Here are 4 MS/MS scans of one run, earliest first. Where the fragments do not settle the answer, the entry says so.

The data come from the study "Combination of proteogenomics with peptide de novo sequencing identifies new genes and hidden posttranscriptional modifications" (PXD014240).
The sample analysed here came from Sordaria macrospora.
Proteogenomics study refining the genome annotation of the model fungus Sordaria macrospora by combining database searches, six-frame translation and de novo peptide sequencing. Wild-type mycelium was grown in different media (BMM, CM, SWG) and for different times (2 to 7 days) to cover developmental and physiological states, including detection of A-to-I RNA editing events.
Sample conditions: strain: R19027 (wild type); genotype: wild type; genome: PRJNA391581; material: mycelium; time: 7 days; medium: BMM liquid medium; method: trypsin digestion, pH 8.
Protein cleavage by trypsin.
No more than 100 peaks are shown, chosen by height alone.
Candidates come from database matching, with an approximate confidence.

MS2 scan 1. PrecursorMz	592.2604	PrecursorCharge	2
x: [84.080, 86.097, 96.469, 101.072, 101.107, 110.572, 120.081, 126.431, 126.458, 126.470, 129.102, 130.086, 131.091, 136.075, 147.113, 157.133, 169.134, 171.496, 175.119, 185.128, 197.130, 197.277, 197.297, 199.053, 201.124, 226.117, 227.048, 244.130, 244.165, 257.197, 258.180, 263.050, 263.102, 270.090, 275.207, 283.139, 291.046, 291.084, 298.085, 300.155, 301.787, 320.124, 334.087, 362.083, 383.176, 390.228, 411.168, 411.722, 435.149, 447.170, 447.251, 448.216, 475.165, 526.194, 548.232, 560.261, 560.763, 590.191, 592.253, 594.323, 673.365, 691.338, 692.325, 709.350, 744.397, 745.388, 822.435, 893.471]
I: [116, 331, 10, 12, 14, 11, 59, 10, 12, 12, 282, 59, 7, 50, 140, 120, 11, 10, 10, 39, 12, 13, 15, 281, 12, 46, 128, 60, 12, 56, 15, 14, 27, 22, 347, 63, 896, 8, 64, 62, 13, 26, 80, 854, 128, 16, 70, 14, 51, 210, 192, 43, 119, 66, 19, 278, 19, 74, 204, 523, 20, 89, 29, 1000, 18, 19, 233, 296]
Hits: none found
Neutral mass: 1182.506 Da

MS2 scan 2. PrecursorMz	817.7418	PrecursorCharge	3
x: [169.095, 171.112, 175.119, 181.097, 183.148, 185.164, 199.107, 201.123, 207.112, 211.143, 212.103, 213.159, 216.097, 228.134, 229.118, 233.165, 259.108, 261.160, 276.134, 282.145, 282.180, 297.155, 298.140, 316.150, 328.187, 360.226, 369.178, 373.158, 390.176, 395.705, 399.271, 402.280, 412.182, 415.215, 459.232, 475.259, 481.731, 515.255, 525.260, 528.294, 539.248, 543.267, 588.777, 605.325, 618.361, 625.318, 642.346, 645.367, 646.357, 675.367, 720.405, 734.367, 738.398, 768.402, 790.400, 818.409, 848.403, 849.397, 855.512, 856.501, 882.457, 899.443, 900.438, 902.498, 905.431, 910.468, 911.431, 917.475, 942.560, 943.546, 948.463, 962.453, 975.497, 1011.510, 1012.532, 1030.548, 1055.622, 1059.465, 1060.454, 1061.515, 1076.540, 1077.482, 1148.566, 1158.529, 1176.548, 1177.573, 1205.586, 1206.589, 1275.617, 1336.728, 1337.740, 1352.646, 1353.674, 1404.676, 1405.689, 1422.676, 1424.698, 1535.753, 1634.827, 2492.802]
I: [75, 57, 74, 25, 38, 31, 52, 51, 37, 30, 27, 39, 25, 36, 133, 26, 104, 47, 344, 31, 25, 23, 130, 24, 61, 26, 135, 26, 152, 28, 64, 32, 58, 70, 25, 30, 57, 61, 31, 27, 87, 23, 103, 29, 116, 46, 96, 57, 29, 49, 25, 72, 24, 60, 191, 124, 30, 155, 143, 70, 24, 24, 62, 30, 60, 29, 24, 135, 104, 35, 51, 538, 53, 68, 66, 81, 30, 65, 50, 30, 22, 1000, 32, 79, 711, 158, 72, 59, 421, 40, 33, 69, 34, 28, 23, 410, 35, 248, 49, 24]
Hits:
- M[Oxidation]PESQTPAHQRSTSRPRTPNR selected as M+1 | 25%
Neutral mass: 2450.204 Da (M+1 peak)
Ion assignments:
175.12: y1
181.10: b2-CH4SO
1030.55: y18-NH3^2

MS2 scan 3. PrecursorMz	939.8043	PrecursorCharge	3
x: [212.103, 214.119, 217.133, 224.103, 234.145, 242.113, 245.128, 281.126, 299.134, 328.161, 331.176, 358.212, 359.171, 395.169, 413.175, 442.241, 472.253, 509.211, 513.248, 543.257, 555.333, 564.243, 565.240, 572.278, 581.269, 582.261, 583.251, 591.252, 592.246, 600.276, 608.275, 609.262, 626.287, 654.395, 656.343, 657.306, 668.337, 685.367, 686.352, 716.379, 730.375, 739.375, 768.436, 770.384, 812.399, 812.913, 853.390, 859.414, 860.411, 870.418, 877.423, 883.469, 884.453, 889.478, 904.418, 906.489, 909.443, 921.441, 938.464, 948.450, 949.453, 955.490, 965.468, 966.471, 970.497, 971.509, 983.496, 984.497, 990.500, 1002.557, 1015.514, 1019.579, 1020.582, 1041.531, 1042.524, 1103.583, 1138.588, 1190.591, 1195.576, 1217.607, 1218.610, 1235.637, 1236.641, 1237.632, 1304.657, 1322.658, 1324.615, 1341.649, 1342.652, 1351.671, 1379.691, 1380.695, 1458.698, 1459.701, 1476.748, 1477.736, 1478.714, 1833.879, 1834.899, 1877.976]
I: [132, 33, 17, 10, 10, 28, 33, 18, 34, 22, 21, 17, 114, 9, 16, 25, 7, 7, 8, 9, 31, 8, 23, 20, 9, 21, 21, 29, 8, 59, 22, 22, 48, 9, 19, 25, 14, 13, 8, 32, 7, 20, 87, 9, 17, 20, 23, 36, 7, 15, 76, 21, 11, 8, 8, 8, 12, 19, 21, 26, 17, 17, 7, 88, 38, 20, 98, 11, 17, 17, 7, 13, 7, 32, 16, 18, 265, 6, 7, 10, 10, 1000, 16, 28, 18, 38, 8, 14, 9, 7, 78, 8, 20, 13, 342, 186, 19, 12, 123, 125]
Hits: no reliable match
Neutral mass: 2816.391 Da

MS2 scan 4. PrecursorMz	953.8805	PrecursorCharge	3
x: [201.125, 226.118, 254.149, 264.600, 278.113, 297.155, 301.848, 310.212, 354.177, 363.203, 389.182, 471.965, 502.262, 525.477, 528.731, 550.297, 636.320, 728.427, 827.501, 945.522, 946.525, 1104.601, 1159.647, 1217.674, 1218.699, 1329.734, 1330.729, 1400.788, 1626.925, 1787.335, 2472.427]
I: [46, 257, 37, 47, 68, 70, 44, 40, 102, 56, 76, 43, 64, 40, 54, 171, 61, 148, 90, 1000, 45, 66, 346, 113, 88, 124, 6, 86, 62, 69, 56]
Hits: no reliable match
Neutral mass: 2858.620 Da